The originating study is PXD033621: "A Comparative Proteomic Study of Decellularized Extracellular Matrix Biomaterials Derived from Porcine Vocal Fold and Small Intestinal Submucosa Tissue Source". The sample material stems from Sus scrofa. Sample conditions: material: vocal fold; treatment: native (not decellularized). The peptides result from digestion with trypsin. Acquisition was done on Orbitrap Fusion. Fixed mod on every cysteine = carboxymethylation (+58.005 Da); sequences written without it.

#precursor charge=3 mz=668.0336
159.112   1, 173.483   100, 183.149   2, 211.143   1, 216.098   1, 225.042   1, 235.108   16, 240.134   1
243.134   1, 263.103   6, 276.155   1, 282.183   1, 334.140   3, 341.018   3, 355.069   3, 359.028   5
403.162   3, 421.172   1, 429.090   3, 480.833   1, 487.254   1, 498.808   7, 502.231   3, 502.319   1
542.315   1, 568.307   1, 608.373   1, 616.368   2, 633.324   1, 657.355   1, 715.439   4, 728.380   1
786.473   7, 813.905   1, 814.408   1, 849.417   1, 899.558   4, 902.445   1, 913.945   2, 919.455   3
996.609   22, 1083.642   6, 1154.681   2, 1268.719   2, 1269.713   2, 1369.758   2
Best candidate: DFASVLTNASPLAVNLLEK [0.99]
Calculated mass: 2001.0783 Da | Explained intensity: 45% | Cleavages seen: 14 of 18 | Order not fixed by the main ion series: D1-F2, V5-L6, E18-K19
Peak assignments: y2 at 276.16, y4 at 502.32, y5 at 616.37, y6 at 715.44, y7 at 786.47, y8 at 899.56, y9 at 996.61, y9(2+) at 498.81, y10 at 1083.64, y11 at 1154.68, y12 at 1268.72, y13 at 1369.76, b2 at 263.10, b3 at 334.14, b4 at 421.17, b6 at 633.32, b9 at 919.46, b4-H2O at 403.16, b5-H2O at 502.23, a2 at 235.11, internal PL-CO at 183.15, internal PL at 211.14, internal TN at 216.10, internal LE at 243.13, internal PLA at 282.18, internal PLAVNL at 608.37, y12 iso1 at 1269.71